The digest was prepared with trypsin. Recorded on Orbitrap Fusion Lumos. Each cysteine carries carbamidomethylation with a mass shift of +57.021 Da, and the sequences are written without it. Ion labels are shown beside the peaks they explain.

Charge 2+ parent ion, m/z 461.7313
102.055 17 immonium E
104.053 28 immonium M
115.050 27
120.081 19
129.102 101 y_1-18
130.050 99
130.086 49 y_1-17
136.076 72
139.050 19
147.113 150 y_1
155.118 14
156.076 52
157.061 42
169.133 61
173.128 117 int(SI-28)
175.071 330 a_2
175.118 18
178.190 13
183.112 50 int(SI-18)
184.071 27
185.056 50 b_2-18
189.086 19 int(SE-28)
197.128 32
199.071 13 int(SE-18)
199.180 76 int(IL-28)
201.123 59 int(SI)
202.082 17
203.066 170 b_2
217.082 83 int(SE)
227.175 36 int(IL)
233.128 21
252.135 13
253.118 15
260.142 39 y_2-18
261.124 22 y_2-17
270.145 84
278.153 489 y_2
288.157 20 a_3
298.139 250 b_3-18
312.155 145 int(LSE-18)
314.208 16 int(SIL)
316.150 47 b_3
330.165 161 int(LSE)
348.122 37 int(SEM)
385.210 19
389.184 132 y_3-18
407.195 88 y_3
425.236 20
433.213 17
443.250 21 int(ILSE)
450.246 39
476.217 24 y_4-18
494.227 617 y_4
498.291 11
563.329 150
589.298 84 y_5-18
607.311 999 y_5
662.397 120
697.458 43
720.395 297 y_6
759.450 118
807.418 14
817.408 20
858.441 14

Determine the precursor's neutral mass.
921.448 Da, from (m/z − 1.00728) × 2.

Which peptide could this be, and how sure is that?
  DSILSEMK	near certain

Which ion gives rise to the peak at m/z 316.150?
You are looking at b_3 at m/z 316.150, which corresponds to the first 3 residues (DSI), charge 1+.

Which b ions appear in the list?
b2 and b3.